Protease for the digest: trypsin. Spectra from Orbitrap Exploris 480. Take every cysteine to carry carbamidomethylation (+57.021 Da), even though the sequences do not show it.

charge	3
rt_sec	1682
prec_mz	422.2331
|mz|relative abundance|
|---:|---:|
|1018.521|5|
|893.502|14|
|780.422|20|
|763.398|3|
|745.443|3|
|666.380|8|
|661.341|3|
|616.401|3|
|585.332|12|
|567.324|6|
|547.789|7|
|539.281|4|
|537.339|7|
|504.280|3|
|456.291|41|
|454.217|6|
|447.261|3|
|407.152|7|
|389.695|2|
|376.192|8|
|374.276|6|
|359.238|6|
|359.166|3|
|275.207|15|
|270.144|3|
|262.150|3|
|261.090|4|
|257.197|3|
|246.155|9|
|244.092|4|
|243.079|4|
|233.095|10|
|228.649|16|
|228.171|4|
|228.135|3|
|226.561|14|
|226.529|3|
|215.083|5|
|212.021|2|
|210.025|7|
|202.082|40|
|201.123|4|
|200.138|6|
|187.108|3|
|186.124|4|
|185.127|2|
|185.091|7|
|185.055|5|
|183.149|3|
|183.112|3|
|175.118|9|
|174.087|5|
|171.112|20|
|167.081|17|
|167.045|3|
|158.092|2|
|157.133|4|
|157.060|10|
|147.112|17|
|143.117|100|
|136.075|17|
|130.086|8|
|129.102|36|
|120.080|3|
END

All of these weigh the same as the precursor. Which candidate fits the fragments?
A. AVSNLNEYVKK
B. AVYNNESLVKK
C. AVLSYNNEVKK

A

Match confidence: 0.99
Interpreted peaks: y1 at 147.112; y2 at 275.207; y3 at 374.276; y4 at 537.339; y5 at 666.380; y6 at 780.422; y7 at 893.502; y7 2+ at 447.261; y8 2+ at 504.280; y9 2+ at 547.789; b2 at 171.112; y1-H2O at 129.102; y1-NH3 at 130.086; y2-H2O at 257.197; y6-NH3 at 763.398; y9-NH3 2+ at 539.281; a2 at 143.117; internal SN-CO at 174.087; internal VS at 187.108; internal NL-CO at 200.138; internal SN at 202.082; internal NL at 228.135; internal VK at 228.171; internal NE at 244.092; internal NEY at 407.152; Imm-Y at 136.075